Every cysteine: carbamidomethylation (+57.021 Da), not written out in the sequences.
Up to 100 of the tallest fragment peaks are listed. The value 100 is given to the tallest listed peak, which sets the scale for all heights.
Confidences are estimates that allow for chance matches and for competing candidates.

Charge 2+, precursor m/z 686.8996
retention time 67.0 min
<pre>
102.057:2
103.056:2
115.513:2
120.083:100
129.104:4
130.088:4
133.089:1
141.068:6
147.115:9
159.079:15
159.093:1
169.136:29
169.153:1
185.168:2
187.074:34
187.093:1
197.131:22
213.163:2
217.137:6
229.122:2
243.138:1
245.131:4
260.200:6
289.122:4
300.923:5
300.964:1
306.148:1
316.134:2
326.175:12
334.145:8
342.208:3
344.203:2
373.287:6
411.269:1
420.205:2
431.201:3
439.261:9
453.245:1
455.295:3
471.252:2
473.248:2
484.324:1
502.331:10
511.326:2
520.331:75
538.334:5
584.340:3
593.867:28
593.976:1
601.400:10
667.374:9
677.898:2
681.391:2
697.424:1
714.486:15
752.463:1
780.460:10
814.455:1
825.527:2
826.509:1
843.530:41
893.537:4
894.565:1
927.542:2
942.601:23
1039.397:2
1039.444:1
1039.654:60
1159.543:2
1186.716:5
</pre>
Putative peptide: GEFPVELVELLK
Assignment confidence: very strong, 99%
Alternatives: n/a
Molecular formula: C65H105N13O19 | Calculated mass: 1371.7650 Da | Precursor mass error: +14.3 ppm | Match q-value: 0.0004 | Stretches of unproven order: G1-E2
Peak labels: imm E = 102.057; imm F = 120.083; y1-H2O = 129.104; y1-NH3 = 130.088; y1 = 147.115; a2 = 159.079; internal PV-CO = 169.136; internal LV-CO = 185.168; b2 = 187.074; internal PV = 197.131; internal LV = 213.163; internal FP-CO = 217.137; internal VE = 229.122; internal EL = 243.138; internal FP = 245.131; y2 = 260.200; a3 = 306.148; b3-H2O = 316.134; internal PVE = 326.175; b3 = 334.145; internal VEL = 342.208; internal FPV = 344.203; y3 = 373.287; b4 = 431.201; internal PVEL = 439.261; internal LVEL = 455.295; internal ELVE = 471.252; internal EFPV = 473.248; y4-H2O = 484.324; y4 = 502.331; y9-H2O^2 = 511.326; y9^2 = 520.331; internal PVELV = 538.334; y10^2 = 593.867; y5 = 601.400; internal PVELVE = 667.374; prec-H2O^2 = 677.898; y6 = 714.486; y7-H2O = 825.527; y7-NH3 = 826.509; y7 = 843.530; y8 = 942.601; y9 = 1039.654; y10 = 1186.716

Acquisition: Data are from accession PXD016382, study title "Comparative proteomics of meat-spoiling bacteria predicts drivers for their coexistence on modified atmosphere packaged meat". Proteolysis: trypsin. Run on Q Exactive HF-X, fragmented with HCD.